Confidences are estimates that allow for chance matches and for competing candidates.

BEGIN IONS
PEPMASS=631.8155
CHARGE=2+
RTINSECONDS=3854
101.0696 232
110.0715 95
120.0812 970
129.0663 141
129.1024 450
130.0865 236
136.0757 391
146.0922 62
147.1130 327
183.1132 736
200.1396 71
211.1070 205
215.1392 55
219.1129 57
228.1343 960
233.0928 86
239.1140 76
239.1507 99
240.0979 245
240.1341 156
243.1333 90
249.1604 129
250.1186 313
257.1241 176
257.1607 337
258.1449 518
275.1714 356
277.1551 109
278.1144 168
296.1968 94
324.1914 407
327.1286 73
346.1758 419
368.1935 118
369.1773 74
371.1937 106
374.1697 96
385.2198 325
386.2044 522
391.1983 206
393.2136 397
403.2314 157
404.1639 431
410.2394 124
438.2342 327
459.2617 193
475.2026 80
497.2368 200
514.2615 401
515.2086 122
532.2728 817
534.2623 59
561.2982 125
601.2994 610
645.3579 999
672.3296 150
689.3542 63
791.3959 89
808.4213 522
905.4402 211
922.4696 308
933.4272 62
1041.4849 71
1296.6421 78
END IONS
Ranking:
  C(pyrocam)LFAVQGSAAQK, leaning
Neutral mass: 1261.616 Da
Fragment annotation:
* 147.1130 = y1
* 275.1714 = y2
* 561.2982 = y6
* 689.3542 = y7
* 404.1639 = b3
* 475.2026 = b4
* 129.1024 = y1-H2O
* 130.0865 = y1-NH3
* 257.1607 = y2-H2O
* 258.1449 = y2-NH3
* 672.3296 = y7-NH3
* 386.2044 = y8-NH3++
* 101.0696 = imm. Q
* 120.0812 = imm. F

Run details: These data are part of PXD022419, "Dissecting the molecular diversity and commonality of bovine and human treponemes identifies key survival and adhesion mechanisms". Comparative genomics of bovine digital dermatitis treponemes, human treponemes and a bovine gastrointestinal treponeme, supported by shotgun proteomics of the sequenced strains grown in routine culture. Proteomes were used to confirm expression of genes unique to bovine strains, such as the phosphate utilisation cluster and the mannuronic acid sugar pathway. The sample: material: cell pellet. The protease here was trypsin. The data come from Q Exactive.